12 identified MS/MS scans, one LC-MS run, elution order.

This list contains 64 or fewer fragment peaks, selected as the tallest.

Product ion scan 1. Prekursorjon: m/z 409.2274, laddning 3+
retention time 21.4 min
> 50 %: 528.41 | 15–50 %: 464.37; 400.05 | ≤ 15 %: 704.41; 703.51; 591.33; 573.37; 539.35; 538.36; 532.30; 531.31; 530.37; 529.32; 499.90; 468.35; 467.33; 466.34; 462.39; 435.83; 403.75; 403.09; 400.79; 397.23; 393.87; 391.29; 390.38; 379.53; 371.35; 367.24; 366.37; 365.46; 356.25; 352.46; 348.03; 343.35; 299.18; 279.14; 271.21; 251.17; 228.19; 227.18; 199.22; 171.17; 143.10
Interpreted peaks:
400.05	y7(2+)
464.37	y9(2+) +GA
499.90	y10(2+) +A
528.41	y11(2+) +G
171.17	b2 +GL
299.18	b4 +GA
143.10	a2
403.09	p-18(3+)
Call: GLGAGANPEVGKR
Assignment confidence: very strong
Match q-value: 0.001 | Measured neutral mass: 1224.660 Da

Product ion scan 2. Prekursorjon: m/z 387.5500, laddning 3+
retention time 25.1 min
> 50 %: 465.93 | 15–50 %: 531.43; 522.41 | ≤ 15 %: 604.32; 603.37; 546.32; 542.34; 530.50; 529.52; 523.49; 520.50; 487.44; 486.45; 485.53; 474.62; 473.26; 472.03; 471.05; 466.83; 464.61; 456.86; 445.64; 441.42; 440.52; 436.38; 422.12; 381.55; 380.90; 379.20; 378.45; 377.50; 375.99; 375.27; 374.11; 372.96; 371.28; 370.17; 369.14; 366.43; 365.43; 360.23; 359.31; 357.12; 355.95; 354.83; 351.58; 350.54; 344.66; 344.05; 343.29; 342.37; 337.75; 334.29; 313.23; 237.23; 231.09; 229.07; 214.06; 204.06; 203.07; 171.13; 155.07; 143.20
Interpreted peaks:
473.26	y4
365.43	y6(2+) +QE
465.93	y8(2+) +SL
531.43	y9(2+) +M
231.09	b2 +VM
522.41	y9-18(2+)
203.07	a2
Call: VMSLQEPTKK
Assignment confidence: very strong
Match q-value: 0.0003 | Measured neutral mass: 1159.628 Da

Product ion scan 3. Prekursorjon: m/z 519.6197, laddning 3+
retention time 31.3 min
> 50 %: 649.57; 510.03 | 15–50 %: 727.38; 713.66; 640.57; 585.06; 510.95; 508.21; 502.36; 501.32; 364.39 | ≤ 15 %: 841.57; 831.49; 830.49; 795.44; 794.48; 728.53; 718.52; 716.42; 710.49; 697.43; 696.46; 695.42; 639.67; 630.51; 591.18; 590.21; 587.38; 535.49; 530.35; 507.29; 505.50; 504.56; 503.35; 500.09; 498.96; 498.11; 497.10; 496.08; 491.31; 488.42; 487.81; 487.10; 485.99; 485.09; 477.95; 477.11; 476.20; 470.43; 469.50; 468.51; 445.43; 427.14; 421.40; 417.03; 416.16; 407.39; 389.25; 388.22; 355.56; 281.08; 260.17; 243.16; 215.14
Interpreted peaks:
445.43	y4
630.51	y6 +NA
727.38	y7 +P
364.39	y7(2+)
841.57	y8 +N
421.40	y8(2+)
485.99	y9(2+) +E
535.49	y10(2+) +V
585.06	y11(2+) +V
649.57	y12(2+) +E
713.66	y13(2+) +K
476.20	y13(3+)
260.17	b2 +MK
389.25	b3 +E
488.42	b4 +V
587.38	b5 +V
716.42	b6 +E
830.49	b7 +N
640.57	y12-18(2+)
728.53	y7 13C
831.49	b7 13C
Call: MKEVVENPNAAVKK
Assignment confidence: very strong
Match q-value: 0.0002 | Measured neutral mass: 1555.837 Da

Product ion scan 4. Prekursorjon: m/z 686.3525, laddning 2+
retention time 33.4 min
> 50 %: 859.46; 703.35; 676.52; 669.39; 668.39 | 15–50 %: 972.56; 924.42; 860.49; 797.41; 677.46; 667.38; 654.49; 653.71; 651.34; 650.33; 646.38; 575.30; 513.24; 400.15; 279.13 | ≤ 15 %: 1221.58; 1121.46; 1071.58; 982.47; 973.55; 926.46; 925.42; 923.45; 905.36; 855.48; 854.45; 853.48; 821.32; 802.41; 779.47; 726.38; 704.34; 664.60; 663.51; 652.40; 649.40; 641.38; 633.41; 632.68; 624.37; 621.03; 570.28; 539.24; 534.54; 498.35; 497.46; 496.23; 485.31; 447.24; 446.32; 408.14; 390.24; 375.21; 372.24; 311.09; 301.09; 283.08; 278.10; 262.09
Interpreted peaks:
262.09	y2 +SR
390.24	y3 +Q
575.30	y5 +GQ
646.38	y6 +A
703.35	y7 +G
802.41	y8 +V
859.46	y9 +G
972.56	y10 +I
1071.58	y11 +V
301.09	b3 +DGQ
400.15	b4 +V
513.24	b5 +I
570.28	b6 +G
669.39	b7 +V
726.38	b8 +G
797.41	b9 +A
854.45	b10 +G
982.47	b11 +Q
283.08	b3-18
496.23	b5-17
651.34	b7-18
779.47	b9-18
485.31	a5
641.38	a7
652.40	b7-18 13C
704.34	y7 13C
860.49	y9 13C
973.55	y10 13C
Call: DGQVIGVGAGQQSR
Assignment confidence: very strong
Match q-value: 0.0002 | Measured neutral mass: 1370.690 Da

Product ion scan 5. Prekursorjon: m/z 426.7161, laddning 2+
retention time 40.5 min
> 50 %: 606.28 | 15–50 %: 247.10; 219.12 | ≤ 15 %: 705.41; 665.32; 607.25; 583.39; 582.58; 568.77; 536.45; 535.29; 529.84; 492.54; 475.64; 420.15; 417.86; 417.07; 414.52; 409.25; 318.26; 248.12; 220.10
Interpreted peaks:
420.15	y3 +WSK
535.29	y4 +D
606.28	y5 +A
705.41	y6 +V
247.10	b2 +FV
318.26	b3 +A
219.12	a2
607.25	y5 13C
Call: FVADWSK
Assignment confidence: very strong
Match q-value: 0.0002 | Measured neutral mass: 851.418 Da

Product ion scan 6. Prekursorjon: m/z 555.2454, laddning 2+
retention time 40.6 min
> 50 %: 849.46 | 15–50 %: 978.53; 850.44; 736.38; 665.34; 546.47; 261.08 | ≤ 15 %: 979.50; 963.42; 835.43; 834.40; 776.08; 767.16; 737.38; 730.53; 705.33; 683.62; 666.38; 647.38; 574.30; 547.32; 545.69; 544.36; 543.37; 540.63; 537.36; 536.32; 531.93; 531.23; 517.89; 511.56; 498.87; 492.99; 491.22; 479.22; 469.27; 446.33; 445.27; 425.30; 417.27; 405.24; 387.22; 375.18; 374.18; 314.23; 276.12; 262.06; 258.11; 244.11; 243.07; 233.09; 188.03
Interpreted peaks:
276.12	y2 +EK
405.24	y3 +E
536.32	y4 +M
665.34	y5 +E
736.38	y6 +A
849.46	y7 +L
425.30	y7(2+)
978.53	y8 +E
261.08	b2 +ME
374.18	b3 +L
445.27	b4 +A
574.30	b5 +E
705.33	b6 +M
834.40	b7 +E
963.42	b8 +E
244.11	b2-17
233.09	a2
546.47	p-18(2+)
375.18	b3 13C
446.33	b4 13C
666.38	y5 13C
737.38	y6 13C
835.43	b7 13C
850.44	y7 13C
979.50	y8 13C
Call: MELAEMEEK
Assignment confidence: very strong
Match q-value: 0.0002 | Measured neutral mass: 1108.476 Da

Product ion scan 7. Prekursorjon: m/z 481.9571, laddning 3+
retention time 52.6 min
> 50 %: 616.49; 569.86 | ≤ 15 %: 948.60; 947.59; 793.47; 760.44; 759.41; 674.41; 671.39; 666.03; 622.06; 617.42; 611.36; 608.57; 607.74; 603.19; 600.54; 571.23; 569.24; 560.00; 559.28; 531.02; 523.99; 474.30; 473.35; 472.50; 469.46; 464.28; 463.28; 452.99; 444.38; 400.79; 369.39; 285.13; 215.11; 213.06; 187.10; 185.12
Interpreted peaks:
947.59	y8
523.99	y9(2+) +V
559.28	y10(2+) +A
616.49	y11(2+) +N
666.03	y12(2+) +V
213.06	b2 +LV
185.12	a2
948.60	y8 13C
Call: LVNAVPVFIDTKK
Assignment confidence: strong
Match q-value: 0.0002 | Measured neutral mass: 1442.849 Da

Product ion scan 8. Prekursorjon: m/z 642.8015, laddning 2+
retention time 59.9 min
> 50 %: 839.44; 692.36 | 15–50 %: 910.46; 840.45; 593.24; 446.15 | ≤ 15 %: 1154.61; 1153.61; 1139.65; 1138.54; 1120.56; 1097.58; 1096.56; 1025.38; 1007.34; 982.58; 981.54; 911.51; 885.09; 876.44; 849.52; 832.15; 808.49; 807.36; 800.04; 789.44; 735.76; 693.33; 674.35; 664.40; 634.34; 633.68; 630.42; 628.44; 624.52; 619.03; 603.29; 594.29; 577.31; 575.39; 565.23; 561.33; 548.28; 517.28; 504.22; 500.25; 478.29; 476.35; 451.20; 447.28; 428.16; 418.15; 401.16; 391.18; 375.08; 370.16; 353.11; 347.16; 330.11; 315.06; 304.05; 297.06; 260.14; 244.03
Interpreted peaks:
478.29	y4
692.36	y6 +VD
839.44	y7 +F
910.46	y8 +A
981.54	y9 +A
1096.56	y10 +D
1153.61	y11 +G
304.05	b3 +MGD
375.08	b4 +A
446.15	b5 +A
807.36	b8 +FVD
1025.38	b10 +SM
1138.54	b11 +I
428.16	b5-18
1120.56	b11-18
347.16	a4
418.15	a5
593.24	b6 or y5
633.68	p-18(2+)
447.28	b5 13C
693.33	y6 13C
808.49	b8 13C
840.45	y7 13C
911.51	y8 13C
982.58	y9 13C
1097.58	y10 13C
1139.65	b11 13C
1154.61	y11 13C
Call: MGDAAFVDSMIK
Assignment confidence: very strong
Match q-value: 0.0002 | Measured neutral mass: 1283.588 Da

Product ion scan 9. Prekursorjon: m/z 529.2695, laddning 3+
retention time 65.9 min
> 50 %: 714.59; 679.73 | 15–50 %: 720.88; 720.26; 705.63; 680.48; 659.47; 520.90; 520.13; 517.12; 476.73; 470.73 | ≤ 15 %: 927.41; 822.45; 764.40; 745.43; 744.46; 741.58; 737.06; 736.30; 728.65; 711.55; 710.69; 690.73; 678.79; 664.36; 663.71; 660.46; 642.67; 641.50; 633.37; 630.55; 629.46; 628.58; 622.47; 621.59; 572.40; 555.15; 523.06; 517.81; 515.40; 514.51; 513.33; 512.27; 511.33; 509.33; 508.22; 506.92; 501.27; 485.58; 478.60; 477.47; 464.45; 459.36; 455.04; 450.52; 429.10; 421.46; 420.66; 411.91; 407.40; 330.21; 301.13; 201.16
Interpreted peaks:
459.36	y4
572.40	y5 +L
659.47	y6 +S
822.45	y7 +Y
411.91	y7(2+)
477.47	y8(2+) +M
714.59	y12(2+)
633.37	b6
764.40	b7 +M
927.41	b8 +Y
464.45	b8(2+)
663.71	b12(2+)
720.26	b13(2+) +I
641.50	y6-18
705.63	y12-18(2+)
660.46	y6 13C
Call: ASPFTEMYSLQAIK
Assignment confidence: strong
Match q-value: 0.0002 | Measured neutral mass: 1584.787 Da

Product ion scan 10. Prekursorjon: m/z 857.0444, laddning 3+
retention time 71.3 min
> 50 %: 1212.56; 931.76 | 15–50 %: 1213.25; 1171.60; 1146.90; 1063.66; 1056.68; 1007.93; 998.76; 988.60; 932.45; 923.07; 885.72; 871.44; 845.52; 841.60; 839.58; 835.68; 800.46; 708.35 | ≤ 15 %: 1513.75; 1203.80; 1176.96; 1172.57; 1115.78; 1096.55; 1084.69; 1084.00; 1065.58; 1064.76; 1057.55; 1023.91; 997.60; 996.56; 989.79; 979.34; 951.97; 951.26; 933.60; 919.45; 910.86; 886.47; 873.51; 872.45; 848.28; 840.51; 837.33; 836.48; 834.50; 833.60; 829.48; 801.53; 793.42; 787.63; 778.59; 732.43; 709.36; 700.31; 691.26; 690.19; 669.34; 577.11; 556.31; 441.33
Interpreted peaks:
441.33	y3 +YMK
556.31	y4 +D
669.34	y5 +L
800.46	y6 +M
1171.60	y10
931.76	y16(2+)
1023.91	y18(2+) +AI
1176.96	y21(2+) +GSY
708.35	b7
700.31	b13(2+)
1513.75	b14 +D
885.72	b17(2+) +GQA
951.26	b18(2+) +M
1146.90	b21(2+) +LDY
871.44	y7 or b8
709.36	b7 13C
801.53	y6 13C
1172.57	y10 13C
Call: SEGSYAIYNENGLDGQAMLDYMK
Assignment confidence: strong
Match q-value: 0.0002 | Measured neutral mass: 2568.111 Da

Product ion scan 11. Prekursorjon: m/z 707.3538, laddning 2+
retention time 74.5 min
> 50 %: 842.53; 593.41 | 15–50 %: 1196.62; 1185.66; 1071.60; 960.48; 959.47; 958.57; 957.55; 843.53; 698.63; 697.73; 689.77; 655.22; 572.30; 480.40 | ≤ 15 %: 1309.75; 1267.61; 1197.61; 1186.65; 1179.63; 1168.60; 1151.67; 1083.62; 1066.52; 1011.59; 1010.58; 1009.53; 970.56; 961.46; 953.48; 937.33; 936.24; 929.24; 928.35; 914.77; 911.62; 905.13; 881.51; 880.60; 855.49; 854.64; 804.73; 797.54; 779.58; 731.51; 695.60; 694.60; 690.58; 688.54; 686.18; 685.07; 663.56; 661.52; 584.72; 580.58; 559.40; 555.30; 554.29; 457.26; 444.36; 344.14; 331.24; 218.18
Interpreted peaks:
218.18	y2 +AK
331.24	y3 +I
444.36	y4 +L
559.40	y5 +D
842.53	y7 +PW
957.55	y8 +D
1071.60	y9 +N
1185.66	y10 +N
593.41	y10(2+)
457.26	b4
572.30	b5 +D
855.49	b7 +PW
970.56	b8 +D
1083.62	b9 +L
1196.62	b10 +I
1267.61	b11 +A
554.29	b5-18
555.30	b5-17
953.48	b8-17
1066.52	b9-17
1179.63	b10-17
1168.60	y10-17 or a10
843.53	y7 13C
958.57	y8 13C
1186.65	y10 13C
1197.61	b10 13C
Call: DINNDPWDLIAK
Assignment confidence: very strong
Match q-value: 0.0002 | Measured neutral mass: 1412.693 Da

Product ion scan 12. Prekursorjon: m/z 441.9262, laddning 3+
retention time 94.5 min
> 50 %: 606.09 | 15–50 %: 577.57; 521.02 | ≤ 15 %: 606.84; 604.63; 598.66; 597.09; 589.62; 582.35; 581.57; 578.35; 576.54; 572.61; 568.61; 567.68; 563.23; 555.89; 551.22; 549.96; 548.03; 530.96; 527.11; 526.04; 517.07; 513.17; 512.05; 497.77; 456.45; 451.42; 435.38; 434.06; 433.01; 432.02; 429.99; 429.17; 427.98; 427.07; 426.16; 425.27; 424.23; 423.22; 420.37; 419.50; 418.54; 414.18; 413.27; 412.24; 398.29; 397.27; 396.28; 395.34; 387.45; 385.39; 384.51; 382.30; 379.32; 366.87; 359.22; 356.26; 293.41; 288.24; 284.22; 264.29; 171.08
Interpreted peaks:
521.02	y9(2+)
577.57	y10(2+) +I
606.09	y11(2+) +G
171.08	b2 +IG
Call: IGIEGSILKHEK
Assignment confidence: very strong
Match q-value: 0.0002 | Measured neutral mass: 1322.757 Da

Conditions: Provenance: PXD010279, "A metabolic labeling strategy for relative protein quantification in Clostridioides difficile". Organism: Clostridioides difficile 630. Recorded for this sample: strain: 630Δerm; material: cells; extract: cytosolic protein fraction; medium: brain heart infusion (BHI) complex medium; time: late exponential phase; internal standard: 15N-labelled cells grown on 15N-CDCM. Cleaved with trypsin. Mass spectrometer LTQ Orbitrap Velos, fragmentation CID. Fragment tolerance: 0.5 m/z.